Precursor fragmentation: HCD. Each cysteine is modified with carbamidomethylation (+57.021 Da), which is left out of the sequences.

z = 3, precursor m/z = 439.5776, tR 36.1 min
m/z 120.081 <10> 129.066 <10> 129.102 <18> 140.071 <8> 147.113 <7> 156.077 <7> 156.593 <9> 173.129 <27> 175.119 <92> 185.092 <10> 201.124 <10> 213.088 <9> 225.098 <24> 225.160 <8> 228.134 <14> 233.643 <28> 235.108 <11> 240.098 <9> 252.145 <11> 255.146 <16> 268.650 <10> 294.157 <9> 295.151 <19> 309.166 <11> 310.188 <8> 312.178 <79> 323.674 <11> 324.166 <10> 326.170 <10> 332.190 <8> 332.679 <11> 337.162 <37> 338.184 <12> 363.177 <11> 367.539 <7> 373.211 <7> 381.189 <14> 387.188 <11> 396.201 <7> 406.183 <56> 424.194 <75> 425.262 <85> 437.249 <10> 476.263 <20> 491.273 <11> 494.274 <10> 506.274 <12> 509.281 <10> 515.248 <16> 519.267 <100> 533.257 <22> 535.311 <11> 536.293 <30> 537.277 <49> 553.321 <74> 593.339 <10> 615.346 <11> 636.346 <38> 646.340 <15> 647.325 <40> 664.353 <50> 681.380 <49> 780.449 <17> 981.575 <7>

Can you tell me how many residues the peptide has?
11 residues.

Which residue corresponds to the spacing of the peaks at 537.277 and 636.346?
Subtraction gives 99.069, which matches the residue mass of valine (V) (99.068).

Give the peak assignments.
b5-H2O 519.267, y1 175.119, y3 425.262, y2 312.178, b4 424.194, y4 553.321, b4-H2O 406.183, y5-NH3 664.353, b5 537.277, y5 681.380, b6 636.346, b3 337.162, y4-NH3 536.293, SI-CO internal 173.129, HS internal 225.098, y2-NH3 295.151, y6 780.449, VQ internal 228.134, HSI internal 338.184, y5-NH3^2 332.679, a3 309.166, y4-H2O 535.311, VHS internal 324.166, y4-NH3^2 268.650, VHSI internal 437.249, SI internal 201.124, b9-H2O^2 494.274, a5 509.281, y2^2 156.593, y9^3 373.211, a4 396.201

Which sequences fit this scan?
#1 [Carbamyl]-GVHSIVQQLHR	0.99